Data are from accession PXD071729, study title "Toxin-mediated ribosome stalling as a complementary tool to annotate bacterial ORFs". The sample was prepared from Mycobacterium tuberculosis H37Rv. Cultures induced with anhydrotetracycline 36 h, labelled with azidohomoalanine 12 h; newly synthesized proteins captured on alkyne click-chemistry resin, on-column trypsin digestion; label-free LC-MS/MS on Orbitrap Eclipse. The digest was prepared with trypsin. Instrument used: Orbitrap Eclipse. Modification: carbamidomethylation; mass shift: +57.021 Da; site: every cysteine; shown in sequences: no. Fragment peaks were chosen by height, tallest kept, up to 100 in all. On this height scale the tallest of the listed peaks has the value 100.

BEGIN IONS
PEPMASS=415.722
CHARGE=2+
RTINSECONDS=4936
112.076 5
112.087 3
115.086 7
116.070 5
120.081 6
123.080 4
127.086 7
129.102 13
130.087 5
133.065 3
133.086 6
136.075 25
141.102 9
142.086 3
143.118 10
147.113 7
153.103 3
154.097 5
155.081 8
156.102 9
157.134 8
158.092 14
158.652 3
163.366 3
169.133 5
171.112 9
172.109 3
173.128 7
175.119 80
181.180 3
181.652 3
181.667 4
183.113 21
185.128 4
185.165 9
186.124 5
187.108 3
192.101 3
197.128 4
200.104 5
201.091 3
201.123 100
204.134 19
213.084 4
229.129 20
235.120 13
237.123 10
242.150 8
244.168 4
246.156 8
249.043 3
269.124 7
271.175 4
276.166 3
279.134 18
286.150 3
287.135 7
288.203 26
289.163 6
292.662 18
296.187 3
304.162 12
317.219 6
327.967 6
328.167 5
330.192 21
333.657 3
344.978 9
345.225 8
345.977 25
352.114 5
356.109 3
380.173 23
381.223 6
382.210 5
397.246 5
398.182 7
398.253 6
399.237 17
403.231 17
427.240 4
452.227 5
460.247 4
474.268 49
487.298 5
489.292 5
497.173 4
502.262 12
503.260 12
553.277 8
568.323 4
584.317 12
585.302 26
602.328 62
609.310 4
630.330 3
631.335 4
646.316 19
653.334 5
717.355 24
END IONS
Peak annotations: y1 at 175.12 | y2 at 246.16 | y3 at 345.23 | y4 at 460.25 | y6 at 646.32 | y7 at 717.36 | b2 at 185.13 | b3 at 242.15 | y1-NH3 at 158.09 | y2-NH3 at 229.13 | a2 at 157.13 | Imm-R-NH3 at 112.09
Leading candidate: IAGEDVAR, probability 0.95
PTMs: none
Molecular formula: C34H59N11O13
Explained intensity: 18%
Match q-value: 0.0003
Protein: HTH-type transcriptional regulator Rv0324 (Rv0324, O08446)
Species: Mycobacterium tuberculosis
Order not fixed by the main ion series: none